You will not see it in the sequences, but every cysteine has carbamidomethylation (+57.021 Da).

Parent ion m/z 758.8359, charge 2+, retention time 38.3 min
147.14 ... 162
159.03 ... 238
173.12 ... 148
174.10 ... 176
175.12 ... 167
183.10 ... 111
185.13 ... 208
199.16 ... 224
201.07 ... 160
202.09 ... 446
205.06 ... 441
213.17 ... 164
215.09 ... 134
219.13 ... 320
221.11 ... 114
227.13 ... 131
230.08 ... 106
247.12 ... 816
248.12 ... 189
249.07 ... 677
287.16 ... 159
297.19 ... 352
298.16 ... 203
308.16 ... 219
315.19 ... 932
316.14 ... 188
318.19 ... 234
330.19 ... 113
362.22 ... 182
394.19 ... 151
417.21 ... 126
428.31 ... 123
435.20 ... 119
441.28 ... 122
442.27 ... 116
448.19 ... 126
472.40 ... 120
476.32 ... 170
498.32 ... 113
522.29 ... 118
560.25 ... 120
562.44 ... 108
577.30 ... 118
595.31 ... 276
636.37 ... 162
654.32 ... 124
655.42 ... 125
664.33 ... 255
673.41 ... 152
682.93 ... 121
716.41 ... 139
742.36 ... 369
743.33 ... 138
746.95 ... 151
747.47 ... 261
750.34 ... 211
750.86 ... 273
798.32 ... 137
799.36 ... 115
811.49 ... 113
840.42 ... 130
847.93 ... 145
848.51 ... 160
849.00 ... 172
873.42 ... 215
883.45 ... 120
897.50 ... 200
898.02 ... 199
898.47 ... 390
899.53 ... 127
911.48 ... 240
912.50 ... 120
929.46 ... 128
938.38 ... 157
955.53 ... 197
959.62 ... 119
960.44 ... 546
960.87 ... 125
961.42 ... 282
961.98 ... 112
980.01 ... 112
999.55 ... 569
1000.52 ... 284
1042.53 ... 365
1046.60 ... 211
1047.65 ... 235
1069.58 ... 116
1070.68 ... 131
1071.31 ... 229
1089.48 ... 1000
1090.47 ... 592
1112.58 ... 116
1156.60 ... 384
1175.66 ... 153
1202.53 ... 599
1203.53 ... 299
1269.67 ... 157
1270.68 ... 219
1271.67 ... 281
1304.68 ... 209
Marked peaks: 147.14: y(1), 174.10: a(2), 185.13: b(2)-NH3, 202.09: b(2), 287.16: a(3), 297.19: b(3)-H2O, 315.19: b(3), 417.21: y(3)-H2O, 428.31: b(4), 435.20: y(3), 577.30: y(4)-H2O, 595.31: y(4), 742.36: y(5), 743.33: y(5) M+1, 873.42: y(6), 960.44: y(7), 1089.48: y(8), 1090.47: y(8) M+1, 1202.53: y(9), 1203.53: y(9) M+1
Plausible peptides:
1. NSLIESMFCCQK - 99%
PTMs: only the fixed ones; Formula: C62H101N17O21S3; Theoretical neutral mass: 1515.6520 Da; Mass error: +3.5 ppm; Bonds covered: 9 of 11; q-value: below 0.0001; Source protein: Uncharacterized protein (Nmar_0466, A9A176); Measured neutral mass: 1515.657 Da

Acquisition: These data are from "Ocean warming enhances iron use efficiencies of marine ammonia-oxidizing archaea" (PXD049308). Sample: Nitrosopumilus maritimus SCM1. The digestion used trypsin. Acquisition was done on Orbitrap Fusion. Fragment m/z values are accurate only to about 0.5.